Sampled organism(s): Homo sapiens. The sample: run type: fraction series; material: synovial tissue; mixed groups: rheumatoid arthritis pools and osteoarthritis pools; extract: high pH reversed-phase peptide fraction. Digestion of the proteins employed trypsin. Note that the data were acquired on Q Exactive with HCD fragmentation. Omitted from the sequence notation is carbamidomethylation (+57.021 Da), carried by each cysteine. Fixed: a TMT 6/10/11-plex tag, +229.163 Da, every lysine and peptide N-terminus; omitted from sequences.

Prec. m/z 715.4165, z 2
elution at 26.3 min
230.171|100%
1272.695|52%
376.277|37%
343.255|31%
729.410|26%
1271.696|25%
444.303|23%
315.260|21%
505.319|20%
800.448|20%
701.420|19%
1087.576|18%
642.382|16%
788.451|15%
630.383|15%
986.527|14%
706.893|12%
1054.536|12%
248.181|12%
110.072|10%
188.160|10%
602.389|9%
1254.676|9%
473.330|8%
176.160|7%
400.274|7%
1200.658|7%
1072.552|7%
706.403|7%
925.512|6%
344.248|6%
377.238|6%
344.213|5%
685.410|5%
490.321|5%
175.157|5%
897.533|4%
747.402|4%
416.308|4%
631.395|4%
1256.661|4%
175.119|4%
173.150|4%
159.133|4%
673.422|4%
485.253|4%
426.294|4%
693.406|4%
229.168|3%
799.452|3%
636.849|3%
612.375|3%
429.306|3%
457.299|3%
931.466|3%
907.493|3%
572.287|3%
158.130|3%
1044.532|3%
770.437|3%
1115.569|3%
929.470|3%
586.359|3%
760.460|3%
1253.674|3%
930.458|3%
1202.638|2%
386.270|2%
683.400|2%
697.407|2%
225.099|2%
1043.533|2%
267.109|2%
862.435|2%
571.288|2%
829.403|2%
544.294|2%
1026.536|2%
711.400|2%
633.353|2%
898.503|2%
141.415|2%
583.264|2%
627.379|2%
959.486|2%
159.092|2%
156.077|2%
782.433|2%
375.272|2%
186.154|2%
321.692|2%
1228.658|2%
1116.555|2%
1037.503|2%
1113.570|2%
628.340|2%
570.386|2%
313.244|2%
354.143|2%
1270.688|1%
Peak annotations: whole tag (230.171), y_1+ (376.277), b_1+ (343.255), y_4+ (729.410), b_2+ (444.303), a_1+ (315.260), y_2+ (505.319), y_5+ (800.448), b_4+ (701.420), y_7+ (1087.576), y_3+ (642.382), b_5+ (788.451), b_3+ (630.383), y_6+ (986.527), H immonium (110.072), a_3+ (602.389), parent-H2O++ (706.403), b_6+ (925.512), a_2+ (416.308), a_4+ (673.422), y_6-NH3++ (485.253), b_2-H2O+ (426.294), b_3-H2O+ (612.375), b_6-H2O+ (907.493), b_5-H2O+ (770.437), a_5+ (760.460), internal SH (225.099), internal HE (267.109), y_7++ (544.294), y_4-H2O+ (711.400), W immonium (159.092), y_5-H2O+ (782.433), internal SHE (354.143)
Rank 1: LTWASHEK
Chance of being right: 0.99
Formula: C60[13C]8H106N14[15N]2O17
Calculated monoisotopic mass: 1428.8131 Da
Intensity explained: 58%
Protein: Protein S100-A9 (S100A9, P06702)
Position in protein: 86-93